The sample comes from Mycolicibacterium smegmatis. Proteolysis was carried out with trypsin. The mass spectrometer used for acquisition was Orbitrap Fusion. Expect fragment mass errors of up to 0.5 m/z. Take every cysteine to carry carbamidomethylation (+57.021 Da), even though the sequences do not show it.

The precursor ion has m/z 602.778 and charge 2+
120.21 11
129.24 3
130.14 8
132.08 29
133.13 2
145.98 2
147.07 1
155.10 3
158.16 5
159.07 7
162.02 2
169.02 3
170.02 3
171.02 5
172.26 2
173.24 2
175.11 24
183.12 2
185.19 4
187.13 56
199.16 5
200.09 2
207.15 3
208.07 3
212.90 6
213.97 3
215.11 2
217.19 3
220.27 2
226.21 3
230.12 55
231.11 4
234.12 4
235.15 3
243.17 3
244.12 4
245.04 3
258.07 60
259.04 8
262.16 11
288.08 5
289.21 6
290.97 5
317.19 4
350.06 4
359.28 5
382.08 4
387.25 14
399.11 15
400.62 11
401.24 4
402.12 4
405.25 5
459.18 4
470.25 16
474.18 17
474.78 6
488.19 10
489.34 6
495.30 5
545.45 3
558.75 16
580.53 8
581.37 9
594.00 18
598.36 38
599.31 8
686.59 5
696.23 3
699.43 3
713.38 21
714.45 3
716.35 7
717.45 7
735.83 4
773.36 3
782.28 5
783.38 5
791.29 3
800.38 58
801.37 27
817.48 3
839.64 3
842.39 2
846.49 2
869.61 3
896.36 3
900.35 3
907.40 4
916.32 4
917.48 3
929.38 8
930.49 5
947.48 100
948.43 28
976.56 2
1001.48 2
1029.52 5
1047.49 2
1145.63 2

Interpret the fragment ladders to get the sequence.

Given a precursor m/z of 602.778 and a charge of 2+, the neutral mass equals 1203.541 Da.

y ladder, starting at 19.018 for water plus a proton, read from the C-terminus:
y1 175.11: +156.09 = R
y2 262.16: +87.05 = S
y3 399.11: +136.95 = H
y4 470.25: +71.14 = A
y5 598.36: +128.11 = K/Q
y6 713.38: +115.02 = D
y7 800.38: +87.00 = S
y8 947.48: +147.10 = F
Delta (MH+ - last y): 257.07 = a gap consistent with A + W, or C(+57.02) + P, or E + K/Q, or R + T

b ions: N-terminus first, starting mass one proton (1.007):
b2 258.07: +257.06 = a gap consistent with A + W, or C(+57.02) + P, or E + K/Q, or R + T
b3 405.25: +147.18 = F

So far the sequence reads [gap 257.06]FSD(K/Q)AHSR, with masses in place of the unread parts.

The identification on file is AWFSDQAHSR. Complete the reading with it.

257.06 = AW (calculated 257.116)
Whole peptide: calculated 1203.542 Da, measured 1203.541.

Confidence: 0.99
Fragment matches: {"947.48": "y8", "258.07": "b2", "800.38": "y7", "230.12": "a2", "598.36": "y5", "948.43": "y8 M+1", "801.37": "y7 M+1", "175.11": "y1", "713.38": "y6", "594.00": "precursor-H2O(2+)", "474.18": "b4-H2O", "470.25": "y4", "399.11": "y3", "387.25": "b3-H2O", "262.16": "y2", "120.21": "imm F", "400.62": "y7(2+)", "581.37": "y5-NH3", "929.38": "y8-H2O", "599.31": "y5 M+1", "159.07": "imm W", "782.28": "y7-H2O", "405.25": "b3", "158.16": "y1-NH3", "244.12": "y2-H2O", "714.45": "y6 M+1"}